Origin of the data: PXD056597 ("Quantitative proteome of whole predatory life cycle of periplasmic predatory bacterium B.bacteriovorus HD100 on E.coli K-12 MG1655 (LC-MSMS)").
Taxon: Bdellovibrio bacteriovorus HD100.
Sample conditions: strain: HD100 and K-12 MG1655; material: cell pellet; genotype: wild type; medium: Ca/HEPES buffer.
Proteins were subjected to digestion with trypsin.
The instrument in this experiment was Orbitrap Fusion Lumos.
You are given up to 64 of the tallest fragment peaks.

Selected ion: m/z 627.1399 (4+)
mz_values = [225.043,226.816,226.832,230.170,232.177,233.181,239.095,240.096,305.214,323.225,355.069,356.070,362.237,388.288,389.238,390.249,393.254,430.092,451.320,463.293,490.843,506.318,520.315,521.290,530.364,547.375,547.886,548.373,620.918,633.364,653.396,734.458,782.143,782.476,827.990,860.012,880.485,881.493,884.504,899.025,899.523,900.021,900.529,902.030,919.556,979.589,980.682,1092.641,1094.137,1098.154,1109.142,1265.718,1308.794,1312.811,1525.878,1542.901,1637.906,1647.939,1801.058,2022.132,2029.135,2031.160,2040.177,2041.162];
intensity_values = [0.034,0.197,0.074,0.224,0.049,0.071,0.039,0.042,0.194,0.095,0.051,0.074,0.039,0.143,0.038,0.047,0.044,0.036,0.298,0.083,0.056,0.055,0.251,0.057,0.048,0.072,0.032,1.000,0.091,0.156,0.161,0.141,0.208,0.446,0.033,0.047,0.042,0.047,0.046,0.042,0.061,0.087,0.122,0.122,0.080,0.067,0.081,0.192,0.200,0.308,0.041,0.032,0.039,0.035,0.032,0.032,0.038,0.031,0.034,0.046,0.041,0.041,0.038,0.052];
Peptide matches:
- [+304.2071]-GMK[+304.2071]NPEFLK[+304.2071]PK[+304.2071], probability 0.99
Share of listed intensity explained: 46% | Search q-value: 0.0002 | Neutral mass: 2504.530 Da
Ions assigned:
ion	m/z
y1 +K[+304.2071]	451.320
y2 +P	548.373
y3 +K[+304.2071]	980.682
y3++	490.843
y5++ +FL	620.918
b1 +[+304.2071]-G	362.237
b3++ +MK[+304.2071]	463.293
b4++ +N	520.315
b6 +PE	1265.718
b6++	633.364
b8 +FL	1525.878
b9++ +K[+304.2071]	979.589
b9+++	653.396
y2-H2O	530.364
y8-NH3++	782.476
int PEFLK[+304.2071]	919.556
cleaved tag	305.214